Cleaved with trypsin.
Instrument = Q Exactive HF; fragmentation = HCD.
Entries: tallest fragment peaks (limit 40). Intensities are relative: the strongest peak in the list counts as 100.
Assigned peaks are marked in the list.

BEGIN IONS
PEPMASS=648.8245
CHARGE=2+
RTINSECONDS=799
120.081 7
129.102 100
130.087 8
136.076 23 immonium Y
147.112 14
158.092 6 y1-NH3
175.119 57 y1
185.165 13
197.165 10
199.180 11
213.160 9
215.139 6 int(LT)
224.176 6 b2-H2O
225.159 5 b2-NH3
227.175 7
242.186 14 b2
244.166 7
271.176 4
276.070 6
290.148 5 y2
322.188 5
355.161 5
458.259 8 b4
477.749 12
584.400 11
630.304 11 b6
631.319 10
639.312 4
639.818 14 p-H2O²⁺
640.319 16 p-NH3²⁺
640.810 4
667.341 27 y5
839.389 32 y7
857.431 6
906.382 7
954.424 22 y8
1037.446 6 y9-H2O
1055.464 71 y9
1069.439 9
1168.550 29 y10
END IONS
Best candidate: KLTDGDYTLDR
Match confidence: 99%
Modifications: none | Share of listed intensity explained: 57% | Observed mass: 1295.634 Da